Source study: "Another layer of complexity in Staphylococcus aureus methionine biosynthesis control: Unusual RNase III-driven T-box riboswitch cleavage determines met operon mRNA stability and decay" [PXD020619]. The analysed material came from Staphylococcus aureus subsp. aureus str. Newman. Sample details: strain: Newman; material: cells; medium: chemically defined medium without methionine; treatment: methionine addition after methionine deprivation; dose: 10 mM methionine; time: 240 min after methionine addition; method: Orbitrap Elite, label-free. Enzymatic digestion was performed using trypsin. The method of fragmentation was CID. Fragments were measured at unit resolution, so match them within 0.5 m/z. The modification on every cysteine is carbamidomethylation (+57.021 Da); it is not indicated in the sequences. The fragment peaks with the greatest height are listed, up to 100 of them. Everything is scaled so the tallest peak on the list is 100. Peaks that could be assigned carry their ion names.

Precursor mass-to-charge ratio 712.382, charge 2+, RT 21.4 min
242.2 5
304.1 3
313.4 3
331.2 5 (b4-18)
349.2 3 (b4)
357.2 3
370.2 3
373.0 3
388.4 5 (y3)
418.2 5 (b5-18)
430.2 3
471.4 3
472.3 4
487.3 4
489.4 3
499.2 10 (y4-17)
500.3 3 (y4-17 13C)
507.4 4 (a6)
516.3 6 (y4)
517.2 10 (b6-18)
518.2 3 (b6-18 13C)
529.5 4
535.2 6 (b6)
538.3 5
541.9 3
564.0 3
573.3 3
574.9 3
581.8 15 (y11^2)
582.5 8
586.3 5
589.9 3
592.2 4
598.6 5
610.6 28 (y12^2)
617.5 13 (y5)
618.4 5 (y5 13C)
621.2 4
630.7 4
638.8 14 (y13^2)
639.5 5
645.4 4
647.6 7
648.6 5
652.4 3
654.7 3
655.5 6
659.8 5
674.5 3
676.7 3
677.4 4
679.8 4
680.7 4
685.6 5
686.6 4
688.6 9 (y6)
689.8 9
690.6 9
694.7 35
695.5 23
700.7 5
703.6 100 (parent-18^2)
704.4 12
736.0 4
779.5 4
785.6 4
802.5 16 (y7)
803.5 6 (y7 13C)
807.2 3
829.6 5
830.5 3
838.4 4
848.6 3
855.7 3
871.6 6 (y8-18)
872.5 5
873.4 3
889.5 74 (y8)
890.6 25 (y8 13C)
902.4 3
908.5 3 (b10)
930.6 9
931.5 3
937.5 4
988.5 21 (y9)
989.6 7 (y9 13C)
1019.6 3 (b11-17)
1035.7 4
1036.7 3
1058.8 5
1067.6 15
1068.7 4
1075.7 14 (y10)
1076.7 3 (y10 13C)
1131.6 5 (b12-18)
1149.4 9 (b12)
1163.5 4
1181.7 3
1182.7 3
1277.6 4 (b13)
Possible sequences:
* FGGSSVSNATQIKK: 99%
Monoisotopic mass: 1422.7467 Da
Cleavages seen: 13 of 13